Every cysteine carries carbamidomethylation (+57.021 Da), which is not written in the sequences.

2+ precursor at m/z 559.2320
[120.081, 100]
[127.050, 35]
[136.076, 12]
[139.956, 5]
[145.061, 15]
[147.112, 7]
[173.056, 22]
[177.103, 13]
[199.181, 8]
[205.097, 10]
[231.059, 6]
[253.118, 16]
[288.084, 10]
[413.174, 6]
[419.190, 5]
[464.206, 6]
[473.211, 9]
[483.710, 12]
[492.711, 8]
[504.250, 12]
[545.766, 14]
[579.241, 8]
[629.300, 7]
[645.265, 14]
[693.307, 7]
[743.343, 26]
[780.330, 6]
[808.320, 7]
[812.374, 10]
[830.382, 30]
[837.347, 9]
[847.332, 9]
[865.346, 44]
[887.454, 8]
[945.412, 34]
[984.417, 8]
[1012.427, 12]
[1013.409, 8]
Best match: GDDSNRYGFS, 0.99
PTMs: none
Molecular formula: C46H64N14O19
Monoisotopic mass: 1116.4472 Da
Precursor error: +2.0 ppm
Explained intensity: 74%
Species: Ramazzottius varieornatus
Cleavage: one end was not made by the enzyme
Order not fixed by the main ion series: G1-D2
Peaks accounted for: 253.118 -> y2, 473.211 -> y4, 629.300 -> y5, 743.343 -> y6, 830.382 -> y7, 945.412 -> y8, 173.056 -> b2, 288.084 -> b3, 645.265 -> b6, 808.320 -> b7, 865.346 -> b8, 1012.427 -> b9, 812.374 -> y7-H2O, 464.206 -> y8-H2O++, 847.332 -> b8-H2O, 145.061 -> a2, 780.330 -> a7, 837.347 -> a8, 984.417 -> a9, 177.103 -> int GF-CO, 205.097 -> int GF, 120.081 -> Imm-F, 136.076 -> Imm-Y

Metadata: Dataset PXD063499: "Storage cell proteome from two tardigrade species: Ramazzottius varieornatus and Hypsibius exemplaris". The study's record names Ramazzottius varieornatus and Hypsibius exemplaris. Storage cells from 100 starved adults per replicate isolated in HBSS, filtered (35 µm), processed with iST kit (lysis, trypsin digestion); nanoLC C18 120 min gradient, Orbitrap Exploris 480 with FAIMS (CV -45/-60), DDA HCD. The sample: material: storage cells; treatment: starved 48 h. The digesting enzyme was trypsin. Precursors were fragmented using HCD; instrument: Orbitrap Exploris 480.